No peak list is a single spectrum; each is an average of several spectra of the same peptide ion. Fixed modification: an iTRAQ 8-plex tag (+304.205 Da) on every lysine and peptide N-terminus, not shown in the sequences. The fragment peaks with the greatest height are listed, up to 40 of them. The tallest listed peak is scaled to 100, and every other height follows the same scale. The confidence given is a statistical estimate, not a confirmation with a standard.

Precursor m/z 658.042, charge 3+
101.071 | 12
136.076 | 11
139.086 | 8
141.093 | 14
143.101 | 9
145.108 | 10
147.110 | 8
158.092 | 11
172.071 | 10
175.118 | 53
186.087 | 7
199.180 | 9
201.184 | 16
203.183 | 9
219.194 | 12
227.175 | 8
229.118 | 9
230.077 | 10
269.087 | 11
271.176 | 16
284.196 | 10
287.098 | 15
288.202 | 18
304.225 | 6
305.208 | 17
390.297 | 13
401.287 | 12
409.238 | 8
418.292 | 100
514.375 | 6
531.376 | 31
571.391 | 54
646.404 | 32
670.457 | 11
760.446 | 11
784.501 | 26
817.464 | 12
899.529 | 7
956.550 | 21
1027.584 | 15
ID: ILDNGQAGDNVGLLLR
Match confidence: 0.99
Modifications: only the fixed ones | Elemental formula: C78[13C]7H146N25[15N]O27 | Monoisotopic mass: 1971.1056 Da | Bond coverage: 15 of 15 | Source protein: Elongation factor Tu, mitochondrial (TUFA, Q9ZT91) | Protein's organism: Arabidopsis thaliana | Order not shown by the fragments: none
Assigned peaks:
b1: 418.292
y5: 571.391
y1: 175.118
b3: 646.404
b2: 531.376
y7: 784.501
y9: 956.550
y2: 288.202
intact tag: 305.208
y2-17: 271.176
int(DNG): 287.098
y10: 1027.584
a1: 390.297
y3: 401.287
imm Q: 101.071
b5: 817.464
y6: 670.457
b4: 760.446
y1-17: 158.092
int(NG): 172.071
int(GLL): 284.196
int(DN): 230.077
int(LL-28): 199.180
int(LD): 229.118
int(LL): 227.175
int(GQ): 186.087
y8: 899.529
y4: 514.375

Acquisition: Derived from Arabidopsis thaliana. Fragmentation: HCD.